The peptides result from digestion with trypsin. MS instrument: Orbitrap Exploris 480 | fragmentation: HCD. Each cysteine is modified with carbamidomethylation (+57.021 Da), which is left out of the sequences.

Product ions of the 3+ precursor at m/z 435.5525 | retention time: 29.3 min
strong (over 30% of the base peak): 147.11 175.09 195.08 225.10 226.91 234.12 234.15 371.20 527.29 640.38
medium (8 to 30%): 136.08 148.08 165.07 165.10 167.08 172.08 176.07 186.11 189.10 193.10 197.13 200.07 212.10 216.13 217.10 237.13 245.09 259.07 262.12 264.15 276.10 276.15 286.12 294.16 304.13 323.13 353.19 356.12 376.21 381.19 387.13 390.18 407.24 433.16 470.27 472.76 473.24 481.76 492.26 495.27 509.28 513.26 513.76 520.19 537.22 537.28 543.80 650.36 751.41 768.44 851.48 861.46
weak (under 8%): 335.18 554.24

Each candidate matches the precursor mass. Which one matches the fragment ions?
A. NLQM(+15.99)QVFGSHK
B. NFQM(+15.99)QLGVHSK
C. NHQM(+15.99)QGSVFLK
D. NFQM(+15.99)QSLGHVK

Selected: B, NFQM(+15.99)QLGVHSK. Compare the matched b and y ions: 3 for A, 12 for B, 1 for C and 6 for D.

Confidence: 0.99
Identified fragments: 147.11 is y1; 234.15 is y2; 371.20 is y3; 186.11 is y3++; 470.27 is y4; 527.29 is y5; 264.15 is y5++; 640.38 is y6; 768.44 is y7; 262.12 is b2; 390.18 is b3; 537.22 is b4; 216.13 is y2-H2O; 353.19 is y3-H2O; 509.28 is y5-H2O; 751.41 is y7-NH3; 376.21 is y7-NH3++; 851.48 is y8-CH4SO; 513.26 is y9-H2O++; 513.76 is y9-NH3++; 245.09 is b2-NH3; 520.19 is b4-NH3; 234.12 is a2; 225.10 is int(HS); 237.13 is int(VH); 276.10 is int(QM(+15.99)); 294.16 is int(GVH); 381.19 is int(GVHS); 407.24 is int(LGVH)